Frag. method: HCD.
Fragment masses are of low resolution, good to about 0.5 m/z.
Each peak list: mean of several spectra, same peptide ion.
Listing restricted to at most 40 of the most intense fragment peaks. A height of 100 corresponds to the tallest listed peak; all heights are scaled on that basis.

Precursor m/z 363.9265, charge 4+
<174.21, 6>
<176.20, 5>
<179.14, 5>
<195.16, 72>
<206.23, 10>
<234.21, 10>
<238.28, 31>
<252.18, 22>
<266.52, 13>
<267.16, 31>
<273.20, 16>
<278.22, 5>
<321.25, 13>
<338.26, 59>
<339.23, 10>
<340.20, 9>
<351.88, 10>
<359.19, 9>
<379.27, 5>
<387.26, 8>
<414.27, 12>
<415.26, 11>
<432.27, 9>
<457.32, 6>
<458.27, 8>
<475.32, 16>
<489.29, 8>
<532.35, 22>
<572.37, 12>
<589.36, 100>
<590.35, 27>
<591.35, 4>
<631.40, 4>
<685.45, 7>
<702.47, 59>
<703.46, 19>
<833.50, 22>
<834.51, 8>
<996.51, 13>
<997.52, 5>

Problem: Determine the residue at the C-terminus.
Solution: Arginine [R].

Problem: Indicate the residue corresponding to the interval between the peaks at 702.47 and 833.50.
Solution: Peak-to-peak difference 131.03; matches methionine (M), residue mass 131.04.

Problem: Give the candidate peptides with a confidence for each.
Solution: YVGHYMLGGHYR - 99%

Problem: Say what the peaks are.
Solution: 338.26 y2; 475.32 y3; 238.28 y3++; 532.35 y4; 589.36 y5; 702.47 y6; 351.88 y6++; 833.50 y7; 996.51 y8; 321.25 y2-NH3; 458.27 y3-NH3; 572.37 y5-NH3; 685.45 y6-NH3; 590.35 y5 iso1; 703.46 y6 iso1; 834.51 y7 iso1; 997.52 y8 iso1

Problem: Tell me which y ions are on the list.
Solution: y2, y3, y4, y5, y6, y7 and y8.

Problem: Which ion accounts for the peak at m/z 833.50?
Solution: At m/z 833.50: y7, corresponding to the last 7 residues (MLGGHYR), charge 1+.

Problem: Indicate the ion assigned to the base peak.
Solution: The ion y5 accounts for m/z 589.36: the last 5 residues (GGHYR), charge 1+.